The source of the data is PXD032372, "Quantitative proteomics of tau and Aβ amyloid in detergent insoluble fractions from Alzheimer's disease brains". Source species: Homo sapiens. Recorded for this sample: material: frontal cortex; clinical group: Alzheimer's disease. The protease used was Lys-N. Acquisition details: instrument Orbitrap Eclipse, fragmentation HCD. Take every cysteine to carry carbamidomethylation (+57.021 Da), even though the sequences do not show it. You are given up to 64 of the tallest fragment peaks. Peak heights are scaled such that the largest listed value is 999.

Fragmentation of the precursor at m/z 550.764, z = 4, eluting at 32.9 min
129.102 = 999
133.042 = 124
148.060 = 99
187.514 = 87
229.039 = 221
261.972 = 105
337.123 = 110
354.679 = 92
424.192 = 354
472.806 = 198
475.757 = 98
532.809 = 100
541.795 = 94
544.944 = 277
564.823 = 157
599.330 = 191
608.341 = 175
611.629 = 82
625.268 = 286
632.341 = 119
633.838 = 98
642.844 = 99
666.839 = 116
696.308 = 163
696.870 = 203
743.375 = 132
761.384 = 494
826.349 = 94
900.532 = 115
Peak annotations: 424.19 -> y4 | 625.27 -> y6 +SN | 696.31 -> y7 +A | 564.82 -> b11^2 | 608.34 -> b12^2 +S | 599.33 -> b12-H2O^2 | 133.04 -> C(cam) immonium
Best hit: KVTSALSRDGISCEASNPHGN, probability 90%
Mods: only the fixed ones
Chemical formula: C88H146N30O34S
Calculated monoisotopic mass: 2199.0338 Da
Explained intensity: 26%
From protein: Basal cell adhesion molecule (BCAM, P50895)
Taxon: Homo sapiens
Observed mass: 2199.027 Da
Residues the ladder does not order: K1-I11, C13-E14, S16-N17, P18-N21